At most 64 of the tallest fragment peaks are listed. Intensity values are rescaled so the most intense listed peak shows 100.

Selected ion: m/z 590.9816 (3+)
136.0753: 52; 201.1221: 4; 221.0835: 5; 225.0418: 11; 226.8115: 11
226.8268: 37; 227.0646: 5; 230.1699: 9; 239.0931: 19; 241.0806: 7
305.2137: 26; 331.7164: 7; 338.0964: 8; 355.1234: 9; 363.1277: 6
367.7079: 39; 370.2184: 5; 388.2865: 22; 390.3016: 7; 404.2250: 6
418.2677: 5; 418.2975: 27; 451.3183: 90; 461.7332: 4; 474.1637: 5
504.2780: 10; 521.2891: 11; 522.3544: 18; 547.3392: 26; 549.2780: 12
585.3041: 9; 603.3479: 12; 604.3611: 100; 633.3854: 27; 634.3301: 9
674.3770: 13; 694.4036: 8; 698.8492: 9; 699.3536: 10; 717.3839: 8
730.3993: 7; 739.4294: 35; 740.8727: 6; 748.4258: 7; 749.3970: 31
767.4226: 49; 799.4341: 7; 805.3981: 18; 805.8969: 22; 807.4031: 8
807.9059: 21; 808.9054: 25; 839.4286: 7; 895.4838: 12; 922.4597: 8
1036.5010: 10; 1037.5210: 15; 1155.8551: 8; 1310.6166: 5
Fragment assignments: 504.2780 [y4], 603.3479 [y5 +V], 674.3770 [y6 +A], 1037.5210 [y9 +FSE], 1310.6166 [y12 +SAD], 367.7079 [b4^2+], 549.2780 [b7^2+ +FSE], 634.3301 [b9^2+ +AV], 698.8492 [b10^2+ +Q[Deamidated]], 717.3839 [b4-17], 585.3041 [precursor-17^3+], 305.2137 [whole tag], 699.3536 [b10^2+ 13C]
Leading candidate: [TMTpro]-RSADFSEAVQ[Deamidated]TVR
ID confidence: leaning
Lower-ranked matches: none close
Measured neutral mass: 1769.923 Da

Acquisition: Digested with trypsin. The instrument used was Orbitrap Fusion Lumos.